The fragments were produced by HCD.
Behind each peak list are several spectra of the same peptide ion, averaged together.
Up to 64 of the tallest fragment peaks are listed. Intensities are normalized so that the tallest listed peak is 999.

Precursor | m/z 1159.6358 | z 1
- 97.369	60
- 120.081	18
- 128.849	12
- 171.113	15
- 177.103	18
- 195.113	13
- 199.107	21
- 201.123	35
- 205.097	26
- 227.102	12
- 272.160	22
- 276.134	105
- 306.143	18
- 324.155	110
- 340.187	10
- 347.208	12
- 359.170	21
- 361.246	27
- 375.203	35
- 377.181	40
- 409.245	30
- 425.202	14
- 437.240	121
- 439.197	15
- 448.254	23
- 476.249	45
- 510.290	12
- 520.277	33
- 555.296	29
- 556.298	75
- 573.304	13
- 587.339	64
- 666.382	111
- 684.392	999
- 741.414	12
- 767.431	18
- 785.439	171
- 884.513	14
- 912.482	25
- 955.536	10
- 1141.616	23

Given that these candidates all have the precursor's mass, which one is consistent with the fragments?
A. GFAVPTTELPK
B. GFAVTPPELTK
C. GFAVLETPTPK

Answer: B, GFAVTPPELTK. A count of matched b and y ions gives 8 for A, 11 for B and 6 for C.

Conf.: almost certain, 99%
Interpreted peaks: {"imm(F)": 120.081, "AV internal": 171.113, "a2": 177.103, "PP internal": 195.113, "TP internal": 199.107, "VT internal": 201.123, "b2": 205.097, "PE internal": 227.102, "AVT internal": 272.160, "b3": 276.134, "PPE-H2O internal": 306.143, "PPE internal": 324.155, "PEL internal": 340.187, "a4": 347.208, "y3": 361.246, "b4": 375.203, "TPPE internal": 425.202, "PPEL internal": 437.240, "a5": 448.254, "b5": 476.249, "b6-H2O": 555.296, "b6": 573.304, "y5": 587.339, "y6-H2O": 666.382, "y6": 684.392, "y7-H2O": 767.431, "y7": 785.439, "y8": 884.513, "b9": 912.482, "precursor-H2O": 1141.616}